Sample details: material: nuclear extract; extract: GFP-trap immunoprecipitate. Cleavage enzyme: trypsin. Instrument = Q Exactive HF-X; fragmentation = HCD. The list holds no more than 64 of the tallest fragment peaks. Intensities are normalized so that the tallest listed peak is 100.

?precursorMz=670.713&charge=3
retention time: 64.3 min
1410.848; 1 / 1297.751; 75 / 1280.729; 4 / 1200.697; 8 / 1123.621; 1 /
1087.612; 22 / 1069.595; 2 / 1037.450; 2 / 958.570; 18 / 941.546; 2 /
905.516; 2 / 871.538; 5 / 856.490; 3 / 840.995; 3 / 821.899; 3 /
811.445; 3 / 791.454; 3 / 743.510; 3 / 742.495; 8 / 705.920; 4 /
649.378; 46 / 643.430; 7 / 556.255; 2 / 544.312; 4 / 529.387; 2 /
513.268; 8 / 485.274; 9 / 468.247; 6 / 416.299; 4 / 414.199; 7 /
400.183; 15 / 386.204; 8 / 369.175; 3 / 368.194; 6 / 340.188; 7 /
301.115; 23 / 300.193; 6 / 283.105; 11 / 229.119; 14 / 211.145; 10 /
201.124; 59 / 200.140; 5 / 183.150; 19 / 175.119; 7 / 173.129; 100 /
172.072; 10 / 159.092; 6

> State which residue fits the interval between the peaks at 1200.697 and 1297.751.
Gap: 97.054 | Match: proline (P) | Residue mass: 97.053

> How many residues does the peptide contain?
A total of 18 residues.

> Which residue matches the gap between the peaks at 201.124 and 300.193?
The two peaks differ by 99.069; this matches valine (V), residue mass 99.068.

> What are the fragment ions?
ion	m/z
y1 +R	175.119
y3 +KL	416.299
y4 +L	529.387
y5 +N	643.430
y6 +V	742.495
y7 +E	871.538
y8 +S	958.570
y9 +E	1087.612
y9(2+)	544.312
y10 +I	1200.697
y11 +P	1297.751
y11(2+)	649.378
y12 +I	1410.848
y12(2+)	705.920
y14(2+) +GN	791.454
y16(2+) +VE	905.516
b2 +TV	201.124
b3 +V	300.193
y3-NH3(2+)	200.140
y8-NH3	941.546
y9-H2O	1069.595
y11-NH3	1280.729
b5-H2O	468.247
a2	173.129
GN internal	172.072
IP-CO internal	183.150
IP internal	211.145
VE internal	229.119
EGN-H2O internal	283.105
EGN internal	301.115
PIE internal	340.188
VEGN internal	400.183
EGNI internal	414.199

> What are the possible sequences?
TVVEGNIPIESEVNLKLR, probability 0.99

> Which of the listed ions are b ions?
b2 and b3.

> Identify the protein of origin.
Lymphocyte-specific helicase (Hells, Q60848), residues 527 to 544.